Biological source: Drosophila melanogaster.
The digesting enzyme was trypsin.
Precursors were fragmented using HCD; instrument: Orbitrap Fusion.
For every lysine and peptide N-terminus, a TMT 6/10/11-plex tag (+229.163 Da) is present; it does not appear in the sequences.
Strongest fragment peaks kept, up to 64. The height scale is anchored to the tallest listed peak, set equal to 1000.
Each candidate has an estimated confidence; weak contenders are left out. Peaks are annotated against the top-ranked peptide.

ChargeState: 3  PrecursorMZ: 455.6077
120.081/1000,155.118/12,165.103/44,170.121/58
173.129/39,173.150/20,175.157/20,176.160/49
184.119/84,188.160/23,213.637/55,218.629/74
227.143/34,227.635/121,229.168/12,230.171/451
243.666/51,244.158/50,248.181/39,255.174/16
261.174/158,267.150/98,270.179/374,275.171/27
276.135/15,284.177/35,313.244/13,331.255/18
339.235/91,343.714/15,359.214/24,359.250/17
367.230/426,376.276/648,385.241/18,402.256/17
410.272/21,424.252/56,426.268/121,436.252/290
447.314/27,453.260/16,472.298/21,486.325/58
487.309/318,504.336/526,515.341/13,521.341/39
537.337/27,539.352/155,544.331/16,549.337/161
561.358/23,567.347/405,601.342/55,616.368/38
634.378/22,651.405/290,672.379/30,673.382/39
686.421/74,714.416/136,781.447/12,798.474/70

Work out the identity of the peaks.
  376.276 y1 +K
  504.336 y2 +Q
  651.405 y3 +F
  798.474 y4 +F
  367.230 b1 +H
  184.119 b1++
  227.635 b2++ +S
  567.347 b3 +I
  284.177 b3++
  714.416 b4 +F
  359.250 y1-NH3
  486.325 y2-H2O
  487.309 y2-NH3
  244.158 y2-NH3++
  634.378 y3-NH3
  781.447 y4-NH3
  436.252 b2-H2O
  218.629 b2-H2O++
  549.337 b3-H2O
  275.171 b3-H2O++
  339.235 a1
  426.268 a2
  539.352 a3
  686.421 a4
  276.135 int(FQ)
  120.081 Imm-F
  230.171 whole tag

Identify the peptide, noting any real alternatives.
HSIFFQK [confident]

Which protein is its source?
Ryanodine receptor (RyR, Q24498), residues 428 to 434.

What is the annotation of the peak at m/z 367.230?
It is b1 at m/z 367.230: the first residue (H), charge 1+.

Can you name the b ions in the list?
b1, b2, b3 and b4.

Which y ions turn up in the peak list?
y1, y2, y3 and y4.